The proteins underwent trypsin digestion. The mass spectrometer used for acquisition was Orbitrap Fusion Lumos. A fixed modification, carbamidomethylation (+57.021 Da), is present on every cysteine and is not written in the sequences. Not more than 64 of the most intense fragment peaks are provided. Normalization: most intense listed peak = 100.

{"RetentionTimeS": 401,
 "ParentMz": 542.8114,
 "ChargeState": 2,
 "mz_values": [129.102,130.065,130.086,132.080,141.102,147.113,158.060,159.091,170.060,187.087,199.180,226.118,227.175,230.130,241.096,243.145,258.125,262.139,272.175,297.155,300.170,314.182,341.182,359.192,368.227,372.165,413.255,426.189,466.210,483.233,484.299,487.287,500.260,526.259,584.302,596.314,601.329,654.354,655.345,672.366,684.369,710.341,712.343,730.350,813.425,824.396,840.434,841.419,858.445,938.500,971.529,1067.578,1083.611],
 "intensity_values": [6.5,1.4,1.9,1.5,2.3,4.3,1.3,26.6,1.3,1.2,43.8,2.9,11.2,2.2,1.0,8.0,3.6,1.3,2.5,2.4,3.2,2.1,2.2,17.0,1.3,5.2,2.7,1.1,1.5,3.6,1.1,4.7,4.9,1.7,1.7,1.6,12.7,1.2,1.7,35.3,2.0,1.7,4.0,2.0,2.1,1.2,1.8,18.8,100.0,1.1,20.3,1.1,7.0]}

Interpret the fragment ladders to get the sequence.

Precursor m/z = 542.8114, charge = 2+, neutral mass = 1083.608 Da.

We read the y series from the C-terminus, starting from water plus a proton (19.018):
y1 147.113: +128.095 = K
y2 262.139: +115.026 = D
y3 359.192: +97.053 = P
y4 487.287: +128.095 = K
y5 601.329: +114.042 = N
y6 672.366: +71.037 = A
y7 858.445: +186.079 = W
y8 971.529: +113.084 = L/I
From the last y ion up to MH+: 113.09 = L/I

Starting from a proton (1.007), the b series reads from the N-terminus:
b2 227.175: +226.168 = perhaps L/I + L/I
b3 413.255: +186.080 = W
b 938.500: +525.245 = a gap that this step does not resolve
Subtracting water and the last b ion from MH+: 128.10 = K

Calculated mass 1083.608 Da; matched peptide LLWANKPDK. The masses do not tell L from I, so that choice is not read from the ladders.

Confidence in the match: 99%
Peak assignments:
m/z 129.102: y1-H2O
m/z 130.086: y1-NH3
m/z 147.113: y1
m/z 159.091: imm(W)
m/z 199.180: a2
m/z 227.175: b2
m/z 230.130: int(WA-CO)
m/z 243.145: int(NK)
m/z 258.125: int(WA)
m/z 262.139: y2
m/z 272.175: int(LW-CO)
m/z 300.170: int(LW)
m/z 314.182: int(ANK)
m/z 341.182: y3-H2O
m/z 359.192: y3
m/z 372.165: int(WAN)
m/z 413.255: b3
m/z 487.287: y4
m/z 500.260: int(WANK)
m/z 584.302: y5-NH3
m/z 601.329: y5
m/z 654.354: y6-H2O
m/z 655.345: y6-NH3
m/z 672.366: y6
m/z 840.434: y7-H2O
m/z 841.419: y7-NH3
m/z 858.445: y7
m/z 938.500: b8
m/z 971.529: y8